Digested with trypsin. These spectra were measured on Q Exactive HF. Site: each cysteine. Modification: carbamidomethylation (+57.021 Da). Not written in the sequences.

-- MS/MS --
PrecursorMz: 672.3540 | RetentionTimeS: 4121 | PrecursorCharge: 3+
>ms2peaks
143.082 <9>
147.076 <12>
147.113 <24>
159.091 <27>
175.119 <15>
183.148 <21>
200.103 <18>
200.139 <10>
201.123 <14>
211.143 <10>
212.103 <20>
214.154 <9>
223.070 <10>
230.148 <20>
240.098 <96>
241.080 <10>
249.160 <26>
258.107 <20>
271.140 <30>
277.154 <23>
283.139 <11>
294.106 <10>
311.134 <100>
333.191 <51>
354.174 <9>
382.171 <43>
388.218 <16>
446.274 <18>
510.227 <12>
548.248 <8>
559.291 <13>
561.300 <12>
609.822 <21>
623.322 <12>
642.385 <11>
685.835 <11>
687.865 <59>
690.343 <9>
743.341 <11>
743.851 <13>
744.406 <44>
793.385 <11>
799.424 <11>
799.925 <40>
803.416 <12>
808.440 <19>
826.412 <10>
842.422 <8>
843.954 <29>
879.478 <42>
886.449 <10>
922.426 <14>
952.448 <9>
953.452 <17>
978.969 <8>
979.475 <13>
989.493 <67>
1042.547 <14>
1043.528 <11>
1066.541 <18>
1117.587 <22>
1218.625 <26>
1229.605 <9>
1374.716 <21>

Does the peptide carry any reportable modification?
Nope.

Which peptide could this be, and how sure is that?
EQAAQIGVTKGELEDIWK 99%

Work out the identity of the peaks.
143.082 AA internal
147.113 y1
159.091 Imm-W
200.103 QA internal
201.123 VT internal
230.148 TK internal
240.098 b2-H2O
241.080 b2-NH3
258.107 b2
271.140 QAA internal
311.134 b3-H2O
333.191 y2
382.171 b4-H2O
446.274 y3
510.227 b5-H2O
559.291 y9 2+
561.300 y4
609.822 y10 2+
623.322 b6-H2O
687.865 y12 2+
690.343 y5
744.406 y13 2+
799.424 y14-H2O 2+
799.925 y14-NH3 2+
803.416 y6
808.440 y14 2+
843.954 y15 2+
879.478 y16 2+
989.493 y8
1066.541 b11-NH3
1117.587 y9
1218.625 y10
1374.716 y12

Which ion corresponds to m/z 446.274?
The annotation at m/z 446.274 is y3, which stands for the last 3 residues (IWK), charge 1+.